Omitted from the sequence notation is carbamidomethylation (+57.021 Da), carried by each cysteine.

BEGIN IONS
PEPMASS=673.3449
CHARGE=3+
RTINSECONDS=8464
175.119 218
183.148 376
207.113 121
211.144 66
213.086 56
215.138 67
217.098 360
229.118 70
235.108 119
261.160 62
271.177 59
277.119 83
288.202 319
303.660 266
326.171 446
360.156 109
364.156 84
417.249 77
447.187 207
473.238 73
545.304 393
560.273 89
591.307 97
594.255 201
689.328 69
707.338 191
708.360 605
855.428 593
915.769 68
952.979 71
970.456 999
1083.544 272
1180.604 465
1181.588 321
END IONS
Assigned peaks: 175.12 -> y1 +R | 288.20 -> y2 +L | 417.25 -> y3 +E | 545.30 -> y4 +Q | 708.36 -> y5 +Y | 855.43 -> y6 +F | 970.46 -> y7 +D | 1083.54 -> y8 +I | 1180.60 -> y9 +P | 235.11 -> b2 +FS | 271.18 -> y2-17 | 217.10 -> b2-18 | 594.26 -> b5-18 | 707.34 -> b6-18 | 207.11 -> a2 | 183.15 -> int. LP-28 | 211.14 -> int. LP | 215.14 -> int. TI | 229.12 -> int. ID | 277.12 -> int. FE | 326.17 -> int. PID | 473.24 -> int. PIDF
Leading candidate: FSFETILPIDFYQELR - confident
Modified residues: none; Calculated mass: 2017.0197 Da; Precursor mass error: -3.4 ppm; Share of listed intensity explained: 80%; Backbone bonds with an ion: 10 of 15; Protein's organism: Streptococcus mutans; Order taken from the database: F1-S2, F3-L7

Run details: The sample was prepared from Streptococcus mutans serotype C. The sample: material: cytoplasmic membrane; medium: Terleckyj defined medium; genotype: wild type. Digestion: trypsin. The experiment used Q Exactive HF as its mass spectrometer.